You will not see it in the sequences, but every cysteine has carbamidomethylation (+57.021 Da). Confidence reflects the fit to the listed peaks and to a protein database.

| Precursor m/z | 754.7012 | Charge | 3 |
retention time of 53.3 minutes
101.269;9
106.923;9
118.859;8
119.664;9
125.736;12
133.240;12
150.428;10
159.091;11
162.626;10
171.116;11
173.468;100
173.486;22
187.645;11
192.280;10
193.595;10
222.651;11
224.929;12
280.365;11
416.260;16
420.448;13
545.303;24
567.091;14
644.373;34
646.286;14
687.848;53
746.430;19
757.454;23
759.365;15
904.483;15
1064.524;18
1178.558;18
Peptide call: ACLDSVIEPVNCM(ox)LVELQR, 99%
PTMs: oxidation on M13
Explained intensity: 41%
Cleavages seen: 10 of 18
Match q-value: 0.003
Species: Schizosaccharomyces japonicus
Specificity: one end was not made by the enzyme
Matched peaks: y3 = 416.260; y4 = 545.303; y5 = 644.373; b6 = 646.286; y11²⁺ = 687.848; y6 = 757.454; b7 = 759.365; y7 = 904.483; y8 = 1064.524; y9 = 1178.558

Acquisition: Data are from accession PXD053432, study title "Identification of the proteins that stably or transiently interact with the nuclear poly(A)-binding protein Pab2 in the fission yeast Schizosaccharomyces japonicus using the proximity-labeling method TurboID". Sampled organism(s): Schizosaccharomyces japonicus. Recorded for this sample: material: vegetative cells; genotype: parental strain (untagged); treatment: no bait (parental control); extract: streptavidin enrichment of biotinylated proteins. Digestion of the proteins employed trypsin. Fragment spectra were generated by HCD and measured on Orbitrap Fusion.